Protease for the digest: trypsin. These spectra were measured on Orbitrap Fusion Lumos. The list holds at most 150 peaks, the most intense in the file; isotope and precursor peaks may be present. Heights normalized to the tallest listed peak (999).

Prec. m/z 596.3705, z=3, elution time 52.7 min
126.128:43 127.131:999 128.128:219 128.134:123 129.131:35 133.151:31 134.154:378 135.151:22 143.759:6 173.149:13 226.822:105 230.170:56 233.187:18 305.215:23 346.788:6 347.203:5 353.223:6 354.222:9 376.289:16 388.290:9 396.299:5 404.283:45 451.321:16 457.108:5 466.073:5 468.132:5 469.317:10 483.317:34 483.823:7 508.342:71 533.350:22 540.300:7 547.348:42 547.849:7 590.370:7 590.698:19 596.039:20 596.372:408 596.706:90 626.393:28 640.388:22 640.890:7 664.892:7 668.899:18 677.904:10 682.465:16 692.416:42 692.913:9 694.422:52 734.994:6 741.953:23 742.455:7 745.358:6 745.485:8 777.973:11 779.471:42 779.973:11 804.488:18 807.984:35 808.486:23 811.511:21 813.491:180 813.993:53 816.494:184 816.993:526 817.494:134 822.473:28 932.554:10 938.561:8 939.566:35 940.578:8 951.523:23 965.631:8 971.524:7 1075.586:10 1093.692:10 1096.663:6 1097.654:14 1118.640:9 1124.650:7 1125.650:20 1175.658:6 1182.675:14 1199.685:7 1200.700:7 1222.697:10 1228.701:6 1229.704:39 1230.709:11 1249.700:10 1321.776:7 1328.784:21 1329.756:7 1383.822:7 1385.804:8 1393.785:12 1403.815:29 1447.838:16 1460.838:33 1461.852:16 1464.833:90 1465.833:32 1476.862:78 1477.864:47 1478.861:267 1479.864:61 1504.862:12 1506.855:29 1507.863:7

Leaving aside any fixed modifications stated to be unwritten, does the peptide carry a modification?
Yes, the peptide has a TMTpro tag on the N-terminus, a TMTpro tag on K2 and a TMTpro tag on K7.

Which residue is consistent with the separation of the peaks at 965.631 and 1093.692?
The two peaks differ by 128.061; this matches glutamine (Q), residue mass 128.059.

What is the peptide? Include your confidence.
[TMTpro]-VK[TMTpro]EQWGK[TMTpro] (secure)

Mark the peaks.
  126.128 reporter
  127.131 reporter
  128.128 reporter
  128.134 reporter
  129.131 reporter
  133.151 reporter
  134.154 reporter
  135.151 reporter
  305.215 tag ion
  376.289 a1+
  404.283 b1+
  451.321 y1+
  483.317 b3++
  483.823 b3++ isotope
  508.342 y2+
  547.348 b4++
  547.849 b4++ isotope
  590.370 parent-H2O+++
  590.698 parent-NH3+++
  596.372 parent+++
  596.706 parent+++ isotope
  640.388 b5++
  640.890 b5++ isotope
  668.899 b6++
  692.416 y6++
  692.913 y6++ isotope
  694.422 y3+
  822.473 y4+
  951.523 y5+
  965.631 b3+
  1093.692 b4+
  1383.822 y6+

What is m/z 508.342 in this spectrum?
For m/z 508.342, the assignment is y2+: the last 2 residues (GK), charge 1+.

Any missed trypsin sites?
1: after K2.

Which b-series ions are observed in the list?
b1, b3, b4, b5 and b6.

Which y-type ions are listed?
y1, y2, y3, y4, y5 and y6.